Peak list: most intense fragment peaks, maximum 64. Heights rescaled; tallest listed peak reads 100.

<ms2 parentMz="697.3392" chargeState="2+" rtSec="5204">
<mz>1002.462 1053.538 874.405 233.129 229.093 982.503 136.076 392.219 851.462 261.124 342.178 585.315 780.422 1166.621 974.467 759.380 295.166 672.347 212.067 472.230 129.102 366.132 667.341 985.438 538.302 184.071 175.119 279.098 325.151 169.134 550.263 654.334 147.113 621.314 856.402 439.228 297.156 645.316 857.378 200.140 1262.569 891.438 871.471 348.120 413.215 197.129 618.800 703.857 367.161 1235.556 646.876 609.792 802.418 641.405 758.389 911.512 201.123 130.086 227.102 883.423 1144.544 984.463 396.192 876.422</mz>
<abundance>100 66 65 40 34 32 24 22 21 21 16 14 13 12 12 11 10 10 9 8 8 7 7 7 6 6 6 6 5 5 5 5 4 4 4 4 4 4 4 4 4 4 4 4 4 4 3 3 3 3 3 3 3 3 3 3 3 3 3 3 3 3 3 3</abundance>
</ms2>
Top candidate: RWELSSDQPYL (prob. 99%)
Elemental formula: C63H92N16O20
Monoisotopic mass: 1392.6674 Da
Mass error: -2.5 ppm
Explained intensity: 51%
Protein: NADH dehydrogenase [ubiquinone] 1 alpha subcomplex subunit 7 (NDUFA7, O95182)
Protein positions: 103-113
Taxon: Homo sapiens
Observed mass: 1392.664 Da
Assignments: immonium Y 136.076, internal LS 201.123, internal PY-CO 233.129, internal PY 261.124, y2+ 295.166, y3+ 392.219, b3+ 472.230, b9++ 550.263, b4+ 585.315, b5-H2O+ 654.334, b5+ 672.347, b6+ 759.380, b7-H2O+ 856.402, b7-NH3+ 857.378, b7+ 874.405, a8+ 974.467, b8-H2O+ 984.463, b8-NH3+ 985.438, b8+ 1002.462
Probable co-eluting peptide: NNIAMALEVTYR, charge 2, m/z 697.86; its peaks: y1+ 175.119, b2+ 229.093, b3+ 342.178, b4+ 413.215, y3+ 439.228, y4+ 538.302, y5+ 667.341, y6+ 780.422, y7+ 851.462, y8+ 982.503, y9+ 1053.538, y10+ 1166.621

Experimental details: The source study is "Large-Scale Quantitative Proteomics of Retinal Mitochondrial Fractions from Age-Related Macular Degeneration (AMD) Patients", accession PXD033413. The sample originates from Homo sapiens. The sample: material: retinal pigment epithelium, organelle-enriched fraction; clinical group: no AMD (Minnesota Grading System stage 1). Protease: trypsin. Acquisition was done on Orbitrap Fusion Lumos.